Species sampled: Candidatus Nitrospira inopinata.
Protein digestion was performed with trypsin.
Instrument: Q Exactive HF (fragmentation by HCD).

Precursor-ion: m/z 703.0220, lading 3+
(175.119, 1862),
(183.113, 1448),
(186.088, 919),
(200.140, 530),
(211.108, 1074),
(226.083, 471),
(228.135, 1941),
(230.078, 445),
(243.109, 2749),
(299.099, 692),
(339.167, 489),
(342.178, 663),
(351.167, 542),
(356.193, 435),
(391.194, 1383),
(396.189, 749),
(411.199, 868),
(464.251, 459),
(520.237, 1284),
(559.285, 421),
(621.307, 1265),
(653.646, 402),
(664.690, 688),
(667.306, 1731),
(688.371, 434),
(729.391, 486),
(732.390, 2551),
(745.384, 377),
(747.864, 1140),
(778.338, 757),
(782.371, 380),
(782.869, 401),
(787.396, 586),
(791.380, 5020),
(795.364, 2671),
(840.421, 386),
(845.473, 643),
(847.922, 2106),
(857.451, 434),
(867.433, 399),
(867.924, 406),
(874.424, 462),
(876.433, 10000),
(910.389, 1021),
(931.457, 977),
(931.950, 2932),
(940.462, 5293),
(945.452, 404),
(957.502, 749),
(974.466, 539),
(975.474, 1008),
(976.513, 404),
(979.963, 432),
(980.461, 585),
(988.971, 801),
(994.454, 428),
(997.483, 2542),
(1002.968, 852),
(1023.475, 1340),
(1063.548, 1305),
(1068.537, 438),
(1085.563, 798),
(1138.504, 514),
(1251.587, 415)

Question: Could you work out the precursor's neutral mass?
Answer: The expression (m/z − 1.00728) × 3 evaluates to 2106.044 Da.

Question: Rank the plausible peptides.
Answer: LNQGLSSRLDLDQFESER [99%]

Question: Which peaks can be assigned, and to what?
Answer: 175.119 [y1+], 391.194 [y3+], 520.237 [y4+], 667.306 [y5+], 795.364 [y6+], 910.389 [y7+], 1023.475 [y8+], 1138.504 [y9+], 1251.587 [y10+], 747.864 [y12++], 791.380 [y13++], 847.922 [y14++], 876.433 [y15++], 940.462 [y16++], 997.483 [y17++], 228.135 [b2+], 356.193 [b3+], 778.338 [y6-NH3+], 782.371 [y13-H2O++], 782.869 [y13-NH3++], 867.433 [y15-H2O++], 867.924 [y15-NH3++], 931.457 [y16-H2O++], 931.950 [y16-NH3++], 988.971 [y17-NH3++], 211.108 [b2-NH3+], 339.167 [b3-NH3+], 396.189 [b4-NH3+], 200.140 [a2+], 186.088 [int(QG)], 243.109 [int(NQ)]

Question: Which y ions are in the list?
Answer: y1, y3, y4, y5, y6, y7, y8, y9, y10, y12, y13, y14, y15, y16 and y17.

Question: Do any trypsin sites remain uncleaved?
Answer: 1, namely after R8.

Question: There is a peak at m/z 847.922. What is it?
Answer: You are looking at y14++ at m/z 847.922, which corresponds to the last 14 residues (LSSRLDLDQFESER), charge 2+.